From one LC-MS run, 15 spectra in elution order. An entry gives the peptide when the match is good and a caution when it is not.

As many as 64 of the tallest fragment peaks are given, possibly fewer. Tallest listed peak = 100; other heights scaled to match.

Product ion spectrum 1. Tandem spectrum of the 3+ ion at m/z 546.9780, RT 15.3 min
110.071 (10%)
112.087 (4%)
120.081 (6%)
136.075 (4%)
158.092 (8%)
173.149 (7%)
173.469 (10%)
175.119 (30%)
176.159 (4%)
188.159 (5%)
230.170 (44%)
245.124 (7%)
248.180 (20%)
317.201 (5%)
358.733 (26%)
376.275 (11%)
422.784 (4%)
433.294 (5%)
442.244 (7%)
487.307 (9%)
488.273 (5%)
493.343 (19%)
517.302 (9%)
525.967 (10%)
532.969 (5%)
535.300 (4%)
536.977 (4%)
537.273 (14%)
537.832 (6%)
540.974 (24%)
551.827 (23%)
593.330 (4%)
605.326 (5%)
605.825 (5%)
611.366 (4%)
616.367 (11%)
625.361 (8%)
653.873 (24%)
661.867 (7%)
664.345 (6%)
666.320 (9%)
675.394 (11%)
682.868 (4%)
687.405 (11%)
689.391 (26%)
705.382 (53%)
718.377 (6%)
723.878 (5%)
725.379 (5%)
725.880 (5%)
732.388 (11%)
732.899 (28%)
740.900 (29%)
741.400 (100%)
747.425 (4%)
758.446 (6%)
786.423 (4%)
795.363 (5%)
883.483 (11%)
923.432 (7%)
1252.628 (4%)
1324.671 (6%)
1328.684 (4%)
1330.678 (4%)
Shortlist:
  [+229.1629]-SIK[+229.1629]E[+57.0215]EFGASR (0.35)
Fragment matches: y1+ = 175.119, y5+ = 537.273, y6+ = 666.320, y8++ = 605.326, y9++ = 661.867, b1+ = 317.201, b4++ = 487.307, b5++ = 551.827, b6++ = 625.361, b7++ = 653.873, b8++ = 689.391, y1-NH3+ = 158.092, y2-NH3+ = 245.124, precursor-H2O+++ = 540.974, R-NH3 immonium = 112.087, F immonium = 120.081, whole tag = 230.170, y8++ isotope = 605.825

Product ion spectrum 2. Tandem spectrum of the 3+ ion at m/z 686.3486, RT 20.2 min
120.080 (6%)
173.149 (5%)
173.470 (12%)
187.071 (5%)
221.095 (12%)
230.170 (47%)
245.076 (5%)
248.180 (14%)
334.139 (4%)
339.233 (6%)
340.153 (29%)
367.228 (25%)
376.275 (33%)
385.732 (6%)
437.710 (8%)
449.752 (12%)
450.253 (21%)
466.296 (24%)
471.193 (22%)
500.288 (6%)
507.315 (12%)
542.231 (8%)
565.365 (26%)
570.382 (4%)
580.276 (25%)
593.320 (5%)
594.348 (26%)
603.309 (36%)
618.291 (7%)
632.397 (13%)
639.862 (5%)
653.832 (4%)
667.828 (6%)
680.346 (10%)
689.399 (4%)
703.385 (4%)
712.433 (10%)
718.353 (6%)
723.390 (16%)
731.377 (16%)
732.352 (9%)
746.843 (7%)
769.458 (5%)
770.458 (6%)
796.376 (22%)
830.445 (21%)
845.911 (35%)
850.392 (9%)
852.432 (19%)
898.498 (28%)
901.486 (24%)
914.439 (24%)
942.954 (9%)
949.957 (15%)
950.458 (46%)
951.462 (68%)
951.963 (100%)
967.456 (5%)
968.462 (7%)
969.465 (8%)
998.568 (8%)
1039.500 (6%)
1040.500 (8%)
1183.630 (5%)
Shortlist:
  [+229.1629]-HVVFGEVADEESMK[+229.1629] with a sodium ion in place of a proton (+21.982 Da) (unlocalised) (0.90)
Taxon: Chaetomium thermophilum
Fragment matches: y1+ = 376.275, y2+ = 507.315, y3+ = 594.348, y4+ = 723.390, y5++ = 437.710, y8++ = 580.276, y11++ = 746.843, y12++ = 796.376, y13++ = 845.911, b1+ = 367.228, b2+ = 466.296, b3+ = 565.365, b4+ = 712.433, b5+ = 769.458, b6+ = 898.498, b6++ = 449.752, b9+ = 1183.630, b10++ = 667.828, b11++ = 732.352, a1+ = 339.233, precursor-H2O+++ = 680.346, FGE internal = 334.139, F immonium = 120.080, whole tag = 230.170

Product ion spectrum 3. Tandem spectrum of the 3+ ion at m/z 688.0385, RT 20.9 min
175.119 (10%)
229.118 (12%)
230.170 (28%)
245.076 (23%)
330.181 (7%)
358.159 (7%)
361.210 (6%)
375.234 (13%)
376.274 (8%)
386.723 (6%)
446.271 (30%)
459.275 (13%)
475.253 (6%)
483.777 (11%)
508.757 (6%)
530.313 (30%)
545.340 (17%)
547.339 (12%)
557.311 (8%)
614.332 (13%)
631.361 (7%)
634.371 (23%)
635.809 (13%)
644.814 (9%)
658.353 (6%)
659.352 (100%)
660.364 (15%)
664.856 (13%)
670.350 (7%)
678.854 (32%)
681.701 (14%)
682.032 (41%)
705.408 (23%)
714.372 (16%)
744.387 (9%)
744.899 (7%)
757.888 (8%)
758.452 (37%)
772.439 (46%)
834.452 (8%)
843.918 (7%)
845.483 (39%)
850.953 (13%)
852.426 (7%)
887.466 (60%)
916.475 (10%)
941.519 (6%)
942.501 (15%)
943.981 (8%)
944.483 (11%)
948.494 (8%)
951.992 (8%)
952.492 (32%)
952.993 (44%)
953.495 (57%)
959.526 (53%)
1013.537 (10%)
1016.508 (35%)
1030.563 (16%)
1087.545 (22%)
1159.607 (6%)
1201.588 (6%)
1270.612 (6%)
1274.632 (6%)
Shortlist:
  [+229.1629]-MIEQVITDQ[+0.9840]IEAQRR selected as M+2 (0.85)
Theoretical neutral mass: 2059.0935 Da
Explained intensity: 27%
Taxon: Chaetomium thermophilum
Fragment matches: y1+ = 175.119, y3+ = 459.275, y4+ = 530.313, y5+ = 659.352, y5++ = 330.181, y6+ = 772.439, y6++ = 386.723, y8+ = 1016.508, y8++ = 508.757, b1+ = 361.210, b8+ = 1159.607, b4-NH3+ = 714.372, DQ[+0.9840]I internal = 358.159, whole tag = 230.170

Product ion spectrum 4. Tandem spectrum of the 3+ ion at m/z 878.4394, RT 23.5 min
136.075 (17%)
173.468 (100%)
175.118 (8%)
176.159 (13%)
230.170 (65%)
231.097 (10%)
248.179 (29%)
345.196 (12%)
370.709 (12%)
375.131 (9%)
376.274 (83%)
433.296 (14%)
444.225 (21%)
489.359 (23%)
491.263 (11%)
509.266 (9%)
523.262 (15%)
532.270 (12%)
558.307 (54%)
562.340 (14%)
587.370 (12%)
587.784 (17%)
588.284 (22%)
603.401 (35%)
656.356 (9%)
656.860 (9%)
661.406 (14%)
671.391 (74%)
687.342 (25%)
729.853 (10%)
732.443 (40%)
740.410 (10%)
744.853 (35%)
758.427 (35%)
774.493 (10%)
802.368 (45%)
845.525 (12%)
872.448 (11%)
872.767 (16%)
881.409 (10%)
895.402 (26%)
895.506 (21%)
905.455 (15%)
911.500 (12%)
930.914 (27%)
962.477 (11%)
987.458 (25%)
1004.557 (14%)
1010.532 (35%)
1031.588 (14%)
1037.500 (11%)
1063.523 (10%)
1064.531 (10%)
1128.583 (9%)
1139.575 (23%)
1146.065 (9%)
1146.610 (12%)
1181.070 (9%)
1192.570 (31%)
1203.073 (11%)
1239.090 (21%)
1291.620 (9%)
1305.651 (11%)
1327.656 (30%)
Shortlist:
  [+229.1629]-AAADISM[+15.9949]GTEISTEDYENIK[+229.1629] selected as M+1 (0.99)
Theoretical neutral mass: 2631.2991 Da
Explained intensity: 46%
Taxon: Chaetomium thermophilum
Fragment matches: y1+ = 376.274, y2+ = 489.359, y3+ = 603.401, y4+ = 732.443, y5+ = 895.506, y6+ = 1010.532, y7+ = 1139.575, y9+ = 1327.656, b4+ = 558.307, b5+ = 671.391, b6+ = 758.427, b7+ = 905.455, b8+ = 962.477, b9+ = 1063.523, b10+ = 1192.570, b11+ = 1305.651, b6-H2O+ = 740.410, TE internal = 231.097, Y immonium = 136.075, whole tag = 230.170, b9+ isotope = 1064.531

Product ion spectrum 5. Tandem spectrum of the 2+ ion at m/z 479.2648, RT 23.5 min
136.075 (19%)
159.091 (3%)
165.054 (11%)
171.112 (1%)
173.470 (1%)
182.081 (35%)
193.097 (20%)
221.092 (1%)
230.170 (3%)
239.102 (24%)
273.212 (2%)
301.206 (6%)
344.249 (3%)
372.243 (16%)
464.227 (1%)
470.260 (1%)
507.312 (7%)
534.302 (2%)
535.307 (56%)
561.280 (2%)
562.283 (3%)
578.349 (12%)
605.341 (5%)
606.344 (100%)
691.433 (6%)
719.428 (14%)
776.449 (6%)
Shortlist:
  [+229.1629]-AAYAIGY (0.99)
Theoretical neutral mass: 956.5170 Da
Explained intensity: 87%
Taxon: Chaetomium thermophilum
Fragment matches: y1+ = 182.081, y2+ = 239.102, b1+ = 301.206, b2+ = 372.243, b3+ = 535.307, b4+ = 606.344, b5+ = 719.428, b6+ = 776.449, y2-H2O+ = 221.092, a1+ = 273.212, a2+ = 344.249, a3+ = 507.312, a4+ = 578.349, a5+ = 691.433, precursor-H2O++ = 470.260, IG internal = 171.112, Y immonium = 136.075, whole tag = 230.170

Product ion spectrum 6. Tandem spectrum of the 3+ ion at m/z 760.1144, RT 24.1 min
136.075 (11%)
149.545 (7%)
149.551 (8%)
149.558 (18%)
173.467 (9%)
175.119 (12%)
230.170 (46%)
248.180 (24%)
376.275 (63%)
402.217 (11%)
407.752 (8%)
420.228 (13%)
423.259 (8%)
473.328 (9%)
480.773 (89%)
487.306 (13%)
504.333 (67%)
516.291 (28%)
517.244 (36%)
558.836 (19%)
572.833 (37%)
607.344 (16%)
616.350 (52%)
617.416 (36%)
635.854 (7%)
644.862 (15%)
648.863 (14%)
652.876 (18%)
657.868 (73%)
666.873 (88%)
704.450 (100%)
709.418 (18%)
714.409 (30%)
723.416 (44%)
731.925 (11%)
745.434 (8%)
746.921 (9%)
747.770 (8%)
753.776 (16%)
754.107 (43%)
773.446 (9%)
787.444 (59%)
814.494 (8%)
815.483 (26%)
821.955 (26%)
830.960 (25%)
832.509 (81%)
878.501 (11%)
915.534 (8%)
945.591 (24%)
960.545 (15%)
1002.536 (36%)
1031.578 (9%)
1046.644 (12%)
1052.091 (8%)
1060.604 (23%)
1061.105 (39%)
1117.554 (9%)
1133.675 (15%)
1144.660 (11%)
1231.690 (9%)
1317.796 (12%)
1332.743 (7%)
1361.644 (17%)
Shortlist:
  [+229.1629]-EK[+229.1629]EDALSTIQSLQK[+229.1629] selected as M+1 (0.99)
Theoretical neutral mass: 2276.3196 Da
Explained intensity: 74%
Taxon: Chaetomium thermophilum
Fragment matches: y1+ = 376.275, y2+ = 504.333, y3+ = 617.416, y4+ = 704.450, y5+ = 832.509, y6+ = 945.591, y7+ = 1046.644, y8+ = 1133.675, y10+ = 1317.796, b3++ = 423.259, b4+ = 960.545, b4++ = 480.773, b5+ = 1031.578, b5++ = 516.291, b6+ = 1144.660, b6++ = 572.833, b7+ = 1231.690, b7++ = 616.350, b8+ = 1332.743, b8++ = 666.873, b9++ = 723.416, b10++ = 787.444, b11++ = 830.960, y2-NH3+ = 487.306, y5-H2O+ = 814.494, y5-NH3+ = 815.483, y5-H2O++ = 407.752, b7-H2O++ = 607.344, b8-H2O++ = 657.868, b9-H2O++ = 714.409, b11-H2O++ = 821.955, b12-H2O++ = 878.501, precursor-H2O+++ = 753.776, precursor-NH3+++ = 754.107, whole tag = 230.170

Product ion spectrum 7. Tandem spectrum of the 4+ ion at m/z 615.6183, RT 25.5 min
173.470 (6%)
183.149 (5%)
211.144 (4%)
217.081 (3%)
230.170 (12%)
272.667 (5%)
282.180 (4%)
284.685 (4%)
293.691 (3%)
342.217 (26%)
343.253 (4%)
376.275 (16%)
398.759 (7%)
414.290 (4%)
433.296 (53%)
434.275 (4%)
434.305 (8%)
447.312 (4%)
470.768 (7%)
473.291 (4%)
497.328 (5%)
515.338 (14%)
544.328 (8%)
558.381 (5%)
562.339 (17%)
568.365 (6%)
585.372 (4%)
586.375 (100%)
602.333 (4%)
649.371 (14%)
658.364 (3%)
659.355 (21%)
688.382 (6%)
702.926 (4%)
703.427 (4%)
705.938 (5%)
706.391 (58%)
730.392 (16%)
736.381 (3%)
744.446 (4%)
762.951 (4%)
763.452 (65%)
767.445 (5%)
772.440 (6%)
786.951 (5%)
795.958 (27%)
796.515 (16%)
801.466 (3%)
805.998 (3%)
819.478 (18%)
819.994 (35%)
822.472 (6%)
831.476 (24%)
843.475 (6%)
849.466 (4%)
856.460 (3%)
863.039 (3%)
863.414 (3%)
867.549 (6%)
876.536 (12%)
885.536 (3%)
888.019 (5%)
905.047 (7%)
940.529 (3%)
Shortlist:
  [+229.1629]-LATAPLAGEK[+229.1629]DLLGSEGK[+229.1629] selected as M+2 (0.99)
Theoretical neutral mass: 2456.4459 Da
Explained intensity: 82%
Taxon: Chaetomium thermophilum
Fragment matches: y1+ = 376.275, y2+ = 433.296, y3+ = 562.339, y4+ = 649.371, y5+ = 706.391, y6+ = 819.478, y9++ = 702.926, y10++ = 767.445, y11++ = 795.958, y12++ = 831.476, y13++ = 888.019, b1+ = 343.253, b2+ = 414.290, b3+ = 515.338, b4+ = 586.375, b6+ = 796.515, b7+ = 867.549, b10++ = 705.938, b11++ = 763.452, b12++ = 819.994, b13++ = 876.536, b14++ = 905.047, y3-H2O+ = 544.328, y3-H2O++ = 272.667, y5-H2O+ = 688.382, y6-H2O+ = 801.466, y11-H2O++ = 786.951, y12-H2O++ = 822.472, b3-H2O+ = 497.328, b4-H2O+ = 568.365, a4+ = 558.381, PL-CO internal = 183.149, PL internal = 211.144, SE internal = 217.081, APL internal = 282.180, K[+229.1629]D internal = 473.291, EK[+229.1629]D internal = 602.333, GEK[+229.1629]D internal = 659.355, whole tag = 230.170, y9++ isotope = 703.427

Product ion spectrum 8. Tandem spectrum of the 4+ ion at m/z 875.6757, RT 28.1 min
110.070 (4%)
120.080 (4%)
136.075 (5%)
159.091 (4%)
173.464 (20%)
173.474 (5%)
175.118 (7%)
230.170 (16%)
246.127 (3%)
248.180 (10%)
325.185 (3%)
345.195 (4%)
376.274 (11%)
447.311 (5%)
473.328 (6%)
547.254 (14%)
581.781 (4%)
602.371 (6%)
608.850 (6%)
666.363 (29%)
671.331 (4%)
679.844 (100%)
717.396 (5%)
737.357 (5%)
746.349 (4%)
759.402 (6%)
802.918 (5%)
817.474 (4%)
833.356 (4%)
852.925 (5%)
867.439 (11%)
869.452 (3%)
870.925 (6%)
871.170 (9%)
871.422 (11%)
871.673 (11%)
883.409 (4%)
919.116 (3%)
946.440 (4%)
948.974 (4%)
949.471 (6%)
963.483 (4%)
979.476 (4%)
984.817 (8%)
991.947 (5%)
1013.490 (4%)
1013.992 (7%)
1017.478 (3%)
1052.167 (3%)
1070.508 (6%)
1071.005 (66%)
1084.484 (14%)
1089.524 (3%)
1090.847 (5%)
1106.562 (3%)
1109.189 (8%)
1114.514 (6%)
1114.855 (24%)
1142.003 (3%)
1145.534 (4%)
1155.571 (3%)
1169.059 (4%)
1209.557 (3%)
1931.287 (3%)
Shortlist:
  [+229.1629]-DSDQALK[+229.1629]DWSEYEDPVQALTEEC[+57.0215]RR selected as M+1 (0.99)
Theoretical neutral mass: 3497.6775 Da
Explained intensity: 71%
Taxon: Chaetomium thermophilum
Fragment matches: y1+ = 175.118, y3++ = 246.127, y9++ = 581.781, y11++ = 679.844, y12++ = 737.357, y14++ = 883.409, y17++ = 1084.484, y18++ = 1142.003, y22+++ = 984.817, y24+++ = 1052.167, b1+ = 345.195, b3+ = 547.254, b5+ = 746.349, b7++ = 608.850, b8++ = 666.363, b9++ = 759.402, b10++ = 802.918, b11++ = 867.439, b12++ = 948.974, b13++ = 1013.490, b14++ = 1071.005, b16++ = 1169.059, y6-NH3+ = 833.356, y7-NH3+ = 946.440, y8-NH3+ = 1017.478, y9-NH3+ = 1145.534, y11-NH3++ = 671.331, precursor-H2O++++ = 870.925, precursor-NH3++++ = 871.170, PVQ internal = 325.185, Y immonium = 136.075, W immonium = 159.091, whole tag = 230.170, precursor-NH3++++ isotope = 871.422, precursor-NH3++++ 2nd isotope = 871.673, b12++ isotope = 949.471, b13++ isotope = 1013.992

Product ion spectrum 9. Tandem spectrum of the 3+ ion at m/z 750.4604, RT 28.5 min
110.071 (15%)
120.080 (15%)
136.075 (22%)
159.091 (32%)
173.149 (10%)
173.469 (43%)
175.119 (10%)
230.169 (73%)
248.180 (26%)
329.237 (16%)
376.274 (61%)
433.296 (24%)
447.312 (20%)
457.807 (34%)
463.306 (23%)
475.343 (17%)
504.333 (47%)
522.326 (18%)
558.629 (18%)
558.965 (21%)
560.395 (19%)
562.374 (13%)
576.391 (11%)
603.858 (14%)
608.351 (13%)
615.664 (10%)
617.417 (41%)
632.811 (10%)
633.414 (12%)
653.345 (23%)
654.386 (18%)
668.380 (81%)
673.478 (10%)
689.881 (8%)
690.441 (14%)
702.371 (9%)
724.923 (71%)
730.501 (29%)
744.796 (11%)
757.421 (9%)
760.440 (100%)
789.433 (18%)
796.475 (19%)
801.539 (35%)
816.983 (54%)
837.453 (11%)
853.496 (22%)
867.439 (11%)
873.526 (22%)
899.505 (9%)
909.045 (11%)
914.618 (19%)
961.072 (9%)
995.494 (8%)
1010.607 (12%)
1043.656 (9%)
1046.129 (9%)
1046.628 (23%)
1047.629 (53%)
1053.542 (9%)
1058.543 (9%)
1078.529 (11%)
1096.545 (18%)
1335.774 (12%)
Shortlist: no peptide assigned

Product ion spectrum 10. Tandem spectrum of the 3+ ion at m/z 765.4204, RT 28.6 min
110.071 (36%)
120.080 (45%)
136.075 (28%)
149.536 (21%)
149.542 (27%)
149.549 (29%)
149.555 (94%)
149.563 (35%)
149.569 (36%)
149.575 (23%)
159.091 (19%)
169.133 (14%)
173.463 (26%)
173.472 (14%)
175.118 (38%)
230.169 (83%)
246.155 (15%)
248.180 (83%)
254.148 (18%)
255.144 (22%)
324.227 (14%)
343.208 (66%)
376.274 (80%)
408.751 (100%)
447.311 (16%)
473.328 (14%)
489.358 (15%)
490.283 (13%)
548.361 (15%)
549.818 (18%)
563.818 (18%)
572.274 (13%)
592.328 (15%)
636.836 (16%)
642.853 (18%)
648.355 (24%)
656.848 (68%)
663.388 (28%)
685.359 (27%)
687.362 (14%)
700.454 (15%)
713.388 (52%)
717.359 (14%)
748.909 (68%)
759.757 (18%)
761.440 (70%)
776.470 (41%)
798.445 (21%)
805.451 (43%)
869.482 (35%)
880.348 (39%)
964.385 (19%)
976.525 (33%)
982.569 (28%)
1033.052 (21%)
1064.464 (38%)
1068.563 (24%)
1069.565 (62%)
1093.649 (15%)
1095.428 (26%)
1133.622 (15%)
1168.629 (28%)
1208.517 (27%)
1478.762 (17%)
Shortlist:
  [+229.1629]-K[+229.1629]GD[+57.0215]YFGELALLNDAPR (0.75)
Fragment matches: y1+ = 175.118, y3+ = 343.208, y5+ = 572.274, y6+ = 685.359, y7+ = 798.445, y8+ = 869.482, y9+ = 982.569, y11+ = 1168.629, y13+ = 1478.762, b3++ = 408.751, b4++ = 490.283, b5++ = 563.818, b6++ = 592.328, b7++ = 656.848, b8++ = 713.388, b9++ = 748.909, b10++ = 805.451, b13++ = 976.525, y2-NH3+ = 255.144, F immonium = 120.080, Y immonium = 136.075, whole tag = 230.169

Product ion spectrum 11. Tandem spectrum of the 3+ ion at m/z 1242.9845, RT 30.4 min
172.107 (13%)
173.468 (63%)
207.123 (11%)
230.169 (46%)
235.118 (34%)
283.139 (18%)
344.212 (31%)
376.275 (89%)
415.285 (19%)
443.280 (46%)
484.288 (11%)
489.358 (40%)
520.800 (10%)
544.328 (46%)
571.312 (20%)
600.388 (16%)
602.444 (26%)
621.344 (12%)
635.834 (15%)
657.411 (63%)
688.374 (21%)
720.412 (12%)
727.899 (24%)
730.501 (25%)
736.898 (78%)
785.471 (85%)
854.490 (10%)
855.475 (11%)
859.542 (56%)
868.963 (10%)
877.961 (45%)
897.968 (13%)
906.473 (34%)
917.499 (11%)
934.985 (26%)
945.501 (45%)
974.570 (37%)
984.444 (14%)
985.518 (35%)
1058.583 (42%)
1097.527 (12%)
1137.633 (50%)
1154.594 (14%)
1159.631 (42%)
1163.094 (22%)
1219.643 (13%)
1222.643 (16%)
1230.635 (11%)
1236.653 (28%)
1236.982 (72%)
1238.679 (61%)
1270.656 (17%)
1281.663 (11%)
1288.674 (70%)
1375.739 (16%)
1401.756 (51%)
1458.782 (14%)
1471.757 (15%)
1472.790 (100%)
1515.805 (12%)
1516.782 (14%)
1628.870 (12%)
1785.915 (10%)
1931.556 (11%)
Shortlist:
  [+229.1629]-NVTLQC[+57.0215]LTEIGGLQTGGPGQPHTYDEQLIK[+229.1629] selected as M+1 (0.98)
Theoretical neutral mass: 3724.9500 Da
Explained intensity: 84%
Taxon: Chaetomium thermophilum
Fragment matches: y1+ = 376.275, y2+ = 489.358, y3+ = 602.444, y4+ = 730.501, y5+ = 859.542, y6+ = 974.570, y7+ = 1137.633, y8+ = 1238.679, y9+ = 1375.739, y9++ = 688.374, y10+ = 1472.790, y10++ = 736.898, y13++ = 877.961, y14++ = 906.473, y15++ = 934.985, y16++ = 985.518, y20++ = 1163.094, y21++ = 1219.643, b1+ = 344.212, b2+ = 443.280, b3+ = 544.328, b4+ = 657.411, b5+ = 785.471, b6+ = 945.501, b7+ = 1058.583, b8+ = 1159.631, b9+ = 1288.674, b10+ = 1401.756, b11+ = 1458.782, b12+ = 1515.805, b13+ = 1628.870, y10-H2O++ = 727.899, y13-H2O++ = 868.963, y14-NH3++ = 897.968, y20-NH3++ = 1154.594, b9-H2O+ = 1270.656, a2+ = 415.285, a6+ = 917.499, precursor-H2O+++ = 1236.653, precursor-NH3+++ = 1236.982, PH-CO internal = 207.123, PH internal = 235.118, PGQ internal = 283.139, whole tag = 230.169

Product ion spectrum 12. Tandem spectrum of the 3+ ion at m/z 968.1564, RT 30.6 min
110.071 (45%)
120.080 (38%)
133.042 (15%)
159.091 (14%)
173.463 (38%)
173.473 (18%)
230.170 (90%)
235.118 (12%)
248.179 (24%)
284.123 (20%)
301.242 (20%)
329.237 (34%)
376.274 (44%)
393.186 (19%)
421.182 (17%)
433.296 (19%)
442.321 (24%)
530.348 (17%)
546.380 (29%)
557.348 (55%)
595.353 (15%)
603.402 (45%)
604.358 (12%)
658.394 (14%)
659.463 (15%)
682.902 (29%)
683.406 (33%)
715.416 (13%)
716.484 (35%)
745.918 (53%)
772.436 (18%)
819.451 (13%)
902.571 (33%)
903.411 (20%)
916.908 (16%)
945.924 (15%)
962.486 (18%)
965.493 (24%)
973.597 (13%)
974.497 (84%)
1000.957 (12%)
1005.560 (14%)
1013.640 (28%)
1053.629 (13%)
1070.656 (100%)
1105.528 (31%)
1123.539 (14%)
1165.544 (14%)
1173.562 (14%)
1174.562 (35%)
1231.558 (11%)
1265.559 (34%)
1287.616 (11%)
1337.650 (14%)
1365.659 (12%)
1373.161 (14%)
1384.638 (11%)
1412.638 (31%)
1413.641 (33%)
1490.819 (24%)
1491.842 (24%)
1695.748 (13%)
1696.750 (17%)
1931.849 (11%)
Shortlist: unidentified

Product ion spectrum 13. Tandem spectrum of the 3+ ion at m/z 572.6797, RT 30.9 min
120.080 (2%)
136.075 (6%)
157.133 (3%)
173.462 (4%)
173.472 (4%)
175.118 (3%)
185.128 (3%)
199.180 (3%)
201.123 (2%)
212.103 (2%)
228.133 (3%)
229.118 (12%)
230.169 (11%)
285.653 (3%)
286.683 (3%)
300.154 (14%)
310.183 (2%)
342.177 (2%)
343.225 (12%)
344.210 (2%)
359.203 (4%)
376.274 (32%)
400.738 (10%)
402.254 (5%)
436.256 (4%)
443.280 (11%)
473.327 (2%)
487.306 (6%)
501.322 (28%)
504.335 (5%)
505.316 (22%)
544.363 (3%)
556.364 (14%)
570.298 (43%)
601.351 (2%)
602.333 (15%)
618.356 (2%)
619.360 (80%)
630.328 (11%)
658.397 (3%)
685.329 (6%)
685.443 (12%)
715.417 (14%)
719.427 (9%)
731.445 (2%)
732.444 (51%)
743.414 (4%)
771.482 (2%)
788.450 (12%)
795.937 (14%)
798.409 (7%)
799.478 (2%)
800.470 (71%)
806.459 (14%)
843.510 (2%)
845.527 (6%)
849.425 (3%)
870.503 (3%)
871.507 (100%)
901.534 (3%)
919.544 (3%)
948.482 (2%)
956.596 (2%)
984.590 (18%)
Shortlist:
  [+229.1629]-TAVALDAILNQ[+0.9840]K[+229.1629] (0.85)
  [+229.1629]-TAVALDAILN[+0.9840]QK[+229.1629] (0.15)
The peaks do not settle the modification site.
Theoretical neutral mass: 1715.0235 Da
Explained intensity: 68%
Taxon: Chaetomium thermophilum
Fragment matches (first sequence): y1+ = 376.274, y2+ = 505.316, y3+ = 619.360, y3++ = 310.183, y4+ = 732.444, y5+ = 845.527, b2+ = 402.254, b3+ = 501.322, b5+ = 685.443, b6+ = 800.470, b7+ = 871.507, b8+ = 984.590, y2-H2O+ = 487.306, y3-H2O+ = 601.351, y3-NH3+ = 602.333, y4-NH3+ = 715.417, a3+ = 473.327, a7+ = 843.510, a8+ = 956.596, AL-CO internal = 157.133, AL internal = 185.128, LD-CO internal = 201.123, LN internal = 228.133, LD internal = 229.118, ALD internal = 300.154, whole tag = 230.169

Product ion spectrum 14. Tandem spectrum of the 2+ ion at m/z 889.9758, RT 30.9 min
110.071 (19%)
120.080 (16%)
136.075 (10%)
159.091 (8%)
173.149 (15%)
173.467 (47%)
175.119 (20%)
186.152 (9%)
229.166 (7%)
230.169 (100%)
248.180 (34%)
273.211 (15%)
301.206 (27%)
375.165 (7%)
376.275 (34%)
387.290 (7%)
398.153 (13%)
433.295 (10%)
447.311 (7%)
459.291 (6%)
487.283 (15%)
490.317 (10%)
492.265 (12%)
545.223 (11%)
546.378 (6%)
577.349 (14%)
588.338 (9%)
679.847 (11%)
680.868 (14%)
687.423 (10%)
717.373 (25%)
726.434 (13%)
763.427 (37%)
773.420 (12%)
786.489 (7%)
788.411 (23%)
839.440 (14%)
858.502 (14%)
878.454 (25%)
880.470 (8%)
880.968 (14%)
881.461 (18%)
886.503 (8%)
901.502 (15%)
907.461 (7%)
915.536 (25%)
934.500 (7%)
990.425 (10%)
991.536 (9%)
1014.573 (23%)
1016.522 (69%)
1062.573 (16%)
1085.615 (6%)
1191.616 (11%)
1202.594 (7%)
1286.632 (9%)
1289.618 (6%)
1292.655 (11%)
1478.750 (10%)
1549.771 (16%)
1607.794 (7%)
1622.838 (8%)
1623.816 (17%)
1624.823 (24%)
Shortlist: unidentified

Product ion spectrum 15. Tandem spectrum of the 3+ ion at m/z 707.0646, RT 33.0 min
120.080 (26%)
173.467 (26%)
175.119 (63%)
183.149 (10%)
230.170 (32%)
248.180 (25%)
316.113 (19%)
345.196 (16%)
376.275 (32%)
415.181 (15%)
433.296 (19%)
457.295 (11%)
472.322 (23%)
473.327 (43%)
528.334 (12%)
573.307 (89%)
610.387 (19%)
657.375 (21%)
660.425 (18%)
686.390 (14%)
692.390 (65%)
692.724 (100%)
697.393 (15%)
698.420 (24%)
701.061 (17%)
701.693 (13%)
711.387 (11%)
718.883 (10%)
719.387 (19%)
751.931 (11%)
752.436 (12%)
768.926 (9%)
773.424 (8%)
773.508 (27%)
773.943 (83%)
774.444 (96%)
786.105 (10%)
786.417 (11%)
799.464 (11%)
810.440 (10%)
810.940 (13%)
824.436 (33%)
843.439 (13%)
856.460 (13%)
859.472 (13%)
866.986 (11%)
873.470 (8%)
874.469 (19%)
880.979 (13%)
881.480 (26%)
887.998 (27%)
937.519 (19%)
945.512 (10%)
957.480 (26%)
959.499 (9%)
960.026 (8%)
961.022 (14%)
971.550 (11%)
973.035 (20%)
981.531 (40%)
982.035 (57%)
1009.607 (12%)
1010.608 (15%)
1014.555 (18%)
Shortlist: unassigned

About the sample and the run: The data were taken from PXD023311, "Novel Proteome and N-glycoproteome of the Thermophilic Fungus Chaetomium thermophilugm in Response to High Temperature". The analysed material came from Thermochaetoides thermophila. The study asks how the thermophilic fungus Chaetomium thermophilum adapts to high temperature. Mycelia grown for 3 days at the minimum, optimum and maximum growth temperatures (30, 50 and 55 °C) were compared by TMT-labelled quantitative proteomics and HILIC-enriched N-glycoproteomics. Recorded for this sample: strain: CGMCC 3.17990; material: mycelium; medium: CCM medium; time: 3 days growth; temperature: 30, 50 and 55 °C mixed in one TMT set; fraction: 6. Proteolysis: trypsin. Instrument: Q Exactive Plus (fragmentation by HCD).